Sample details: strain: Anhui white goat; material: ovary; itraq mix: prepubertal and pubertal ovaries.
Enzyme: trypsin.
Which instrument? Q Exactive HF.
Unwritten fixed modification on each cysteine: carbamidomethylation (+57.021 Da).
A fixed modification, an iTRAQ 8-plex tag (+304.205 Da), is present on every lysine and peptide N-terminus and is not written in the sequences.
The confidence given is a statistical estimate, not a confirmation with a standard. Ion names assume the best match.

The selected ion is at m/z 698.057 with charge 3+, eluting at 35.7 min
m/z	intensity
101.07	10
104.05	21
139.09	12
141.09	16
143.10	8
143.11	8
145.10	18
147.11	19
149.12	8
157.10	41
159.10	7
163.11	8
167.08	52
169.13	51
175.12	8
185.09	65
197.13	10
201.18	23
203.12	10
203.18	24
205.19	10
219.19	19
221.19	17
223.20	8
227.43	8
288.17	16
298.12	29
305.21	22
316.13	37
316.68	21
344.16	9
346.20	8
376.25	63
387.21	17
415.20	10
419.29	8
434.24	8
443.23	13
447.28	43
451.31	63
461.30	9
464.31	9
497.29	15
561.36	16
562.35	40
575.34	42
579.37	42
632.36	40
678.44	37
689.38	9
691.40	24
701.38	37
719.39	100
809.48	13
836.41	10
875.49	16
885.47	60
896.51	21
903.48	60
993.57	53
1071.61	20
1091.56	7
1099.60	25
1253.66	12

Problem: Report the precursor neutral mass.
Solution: Subtract 1.00728 from the m/z and multiply the result by 3: 2091.149 Da.

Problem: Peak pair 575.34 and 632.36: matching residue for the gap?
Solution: The separation is 57.02, consistent with glycine (G) at residue mass 57.02.

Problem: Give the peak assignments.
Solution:
y1 451.31
y2 579.37
y3 678.44
y4 809.48
y5 896.51
y6 993.57
y6 2+ 497.29
b1 376.25
b2 447.28
b3 575.34
b4 632.36
b5 719.39
b7 903.48
b9 1099.60
y2-NH3 562.35
b5-H2O 701.38
b7-H2O 885.47
a2 419.29
a5 691.40
int SP-CO 157.10
int SP-H2O 167.08
int PV-CO 169.13
int SP 185.09
int PV 197.13
int PSM-H2O 298.12
int PSM 316.13
int VPSM 415.20
immonium Q 101.07
immonium M 104.05
cleaved tag 305.21

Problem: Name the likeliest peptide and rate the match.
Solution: AAQGSPSPVPSMVQK - 99%